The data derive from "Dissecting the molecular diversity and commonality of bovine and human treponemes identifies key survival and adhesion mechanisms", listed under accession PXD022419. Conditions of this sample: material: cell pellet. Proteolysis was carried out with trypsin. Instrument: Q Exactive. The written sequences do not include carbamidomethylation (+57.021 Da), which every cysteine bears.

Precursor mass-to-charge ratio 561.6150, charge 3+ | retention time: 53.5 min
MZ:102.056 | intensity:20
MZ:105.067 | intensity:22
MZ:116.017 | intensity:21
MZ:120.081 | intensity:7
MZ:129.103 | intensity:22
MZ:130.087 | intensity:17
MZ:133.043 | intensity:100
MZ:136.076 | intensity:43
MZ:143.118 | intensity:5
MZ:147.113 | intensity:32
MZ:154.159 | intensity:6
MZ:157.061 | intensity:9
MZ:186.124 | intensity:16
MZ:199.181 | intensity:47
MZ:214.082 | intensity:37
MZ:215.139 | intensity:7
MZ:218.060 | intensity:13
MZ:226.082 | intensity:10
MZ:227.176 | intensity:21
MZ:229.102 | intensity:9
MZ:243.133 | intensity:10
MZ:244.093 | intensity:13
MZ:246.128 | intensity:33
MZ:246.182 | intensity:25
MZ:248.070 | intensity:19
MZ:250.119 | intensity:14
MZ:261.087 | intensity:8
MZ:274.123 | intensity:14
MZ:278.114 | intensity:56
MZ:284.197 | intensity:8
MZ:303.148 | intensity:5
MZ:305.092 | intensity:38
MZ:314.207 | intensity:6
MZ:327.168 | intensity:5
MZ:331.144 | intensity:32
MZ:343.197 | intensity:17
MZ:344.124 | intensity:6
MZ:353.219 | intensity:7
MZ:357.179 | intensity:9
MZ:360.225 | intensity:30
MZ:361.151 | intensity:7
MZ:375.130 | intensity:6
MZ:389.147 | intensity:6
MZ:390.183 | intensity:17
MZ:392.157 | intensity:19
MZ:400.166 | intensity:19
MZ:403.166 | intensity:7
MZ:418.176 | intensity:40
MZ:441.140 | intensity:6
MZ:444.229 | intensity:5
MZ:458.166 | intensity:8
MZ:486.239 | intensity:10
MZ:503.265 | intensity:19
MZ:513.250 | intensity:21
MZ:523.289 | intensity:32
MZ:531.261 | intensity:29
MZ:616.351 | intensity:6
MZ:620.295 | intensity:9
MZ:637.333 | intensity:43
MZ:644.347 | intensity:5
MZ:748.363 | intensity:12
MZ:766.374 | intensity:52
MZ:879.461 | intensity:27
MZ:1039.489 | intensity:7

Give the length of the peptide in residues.
14 residues in total.

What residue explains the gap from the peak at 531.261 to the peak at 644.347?
The peaks are 113.086 apart, matching leucine or isoleucine (L/I) with residue mass 113.084.

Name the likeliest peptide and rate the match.
1. ILSCGLCLENYNVK (prob. 99%)

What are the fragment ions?
102.056 imm(E); 129.103 y1-H2O; 130.087 y1-NH3; 133.043 imm(C(cam)); 136.076 imm(Y); 147.113 y1; 199.181 a2; 227.176 b2; 246.182 y2; 305.092 int. SCG; 314.207 b3; 331.144 int. CGL; 343.197 y3-NH3; 357.179 int. LEN; 360.225 y3; 392.157 int. NYN; 403.166 int. CLE; 418.176 int. LSCG; 444.229 int. GLCL; 503.265 a5; 513.250 b5-H2O; 523.289 y4; 531.261 b5; 616.351 a6; 637.333 y5; 644.347 b6; 748.363 y6-H2O; 766.374 y6; 879.461 y7; 1039.489 y8

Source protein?
Selenium metabolism protein YedF (yedF, A0A0B7GUF4, Treponema phagedenis), residues 155 to 168.